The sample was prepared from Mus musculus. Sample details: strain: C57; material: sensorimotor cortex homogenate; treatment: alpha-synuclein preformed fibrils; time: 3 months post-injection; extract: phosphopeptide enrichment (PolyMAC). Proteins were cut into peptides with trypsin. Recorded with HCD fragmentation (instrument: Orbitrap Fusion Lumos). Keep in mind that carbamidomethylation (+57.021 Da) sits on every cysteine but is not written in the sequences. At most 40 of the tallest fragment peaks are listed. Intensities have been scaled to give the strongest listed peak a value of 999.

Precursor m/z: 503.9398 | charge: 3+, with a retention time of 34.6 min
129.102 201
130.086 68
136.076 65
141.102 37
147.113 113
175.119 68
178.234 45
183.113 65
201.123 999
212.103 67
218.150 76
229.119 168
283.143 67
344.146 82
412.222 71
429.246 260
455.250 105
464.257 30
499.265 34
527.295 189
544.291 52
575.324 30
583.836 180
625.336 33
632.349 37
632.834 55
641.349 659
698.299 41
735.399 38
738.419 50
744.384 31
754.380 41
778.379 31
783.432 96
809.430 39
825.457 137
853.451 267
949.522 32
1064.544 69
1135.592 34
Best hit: DLDINRPGTVPNAK
Conf.: 0.99
Monoisotopic mass: 1508.7947 Da | Taxon: Mus musculus | Observed mass: 1508.798 Da
Interpreted peaks:
- y1, 147.11
- y2, 218.15
- y4, 429.25
- y8, 783.43
- y10(2+), 527.30
- y11(2+), 583.84
- y12(2+), 641.35
- b2, 229.12
- b3, 344.15
- y1-H2O, 129.10
- y1-NH3, 130.09
- y4-NH3, 412.22
- y11-NH3(2+), 575.32
- y12-H2O(2+), 632.35
- y12-NH3(2+), 632.83
- b10-NH3, 1064.54
- a2, 201.12
- internal PN, 212.10
- internal PNA, 283.14
- internal DINR, 499.27